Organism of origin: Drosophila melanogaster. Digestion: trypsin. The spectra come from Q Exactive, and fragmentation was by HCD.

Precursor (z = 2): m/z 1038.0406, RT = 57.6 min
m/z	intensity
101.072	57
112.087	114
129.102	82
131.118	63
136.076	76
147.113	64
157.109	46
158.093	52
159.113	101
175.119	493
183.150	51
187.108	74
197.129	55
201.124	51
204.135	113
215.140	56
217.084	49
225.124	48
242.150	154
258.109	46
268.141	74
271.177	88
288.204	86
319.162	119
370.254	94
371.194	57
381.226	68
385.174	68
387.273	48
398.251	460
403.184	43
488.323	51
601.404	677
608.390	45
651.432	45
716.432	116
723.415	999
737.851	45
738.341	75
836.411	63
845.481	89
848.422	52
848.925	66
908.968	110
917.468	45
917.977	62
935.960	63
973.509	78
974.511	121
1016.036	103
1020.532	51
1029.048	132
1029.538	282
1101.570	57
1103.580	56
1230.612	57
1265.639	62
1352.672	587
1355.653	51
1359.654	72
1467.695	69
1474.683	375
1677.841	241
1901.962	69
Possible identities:
#1 LQRPLDSYQEEDLTVLR - 0.99
PTMs: none
Error: -1.4 ppm
Intensity explained: 78%
Cleavages seen: 14 of 16
Residues whose order the peaks leave open: L1-Q2, P4-L5
Peak annotations: b6+ at 723.415, y5+ at 601.404, y11+ at 1352.672, y1+ at 175.119, b3+ at 398.251, b12+ at 1474.683, parent-NH3++ at 1029.538, y14+ at 1677.841, b2+ at 242.150, parent-H2O++ at 1029.048, y8+ at 974.511, y6+ at 716.432, R-NH3 immonium at 112.087, a3+ at 370.254, y7+ at 845.481, y2-NH3+ at 271.177, y2+ at 288.204, b8+ at 973.509, Y immonium at 136.076, b11+ at 1359.654, y12+ at 1467.695, b3-NH3+ at 381.226, y15++ isotope at 917.977, y10+ at 1265.639, Q immonium at 101.072, b9+ at 1101.570, b10+ at 1230.612, internal-LT at 215.140, internal-LT-H2O at 197.129, y1-NH3+ at 158.093, internal-TV at 201.124, y4+ at 488.323, y3+ at 387.273, b2-NH3+ at 225.124, y1-H2O+ at 157.109, internal-QE at 258.109, y15++ at 917.468, b12++ at 737.851, b5+ at 608.390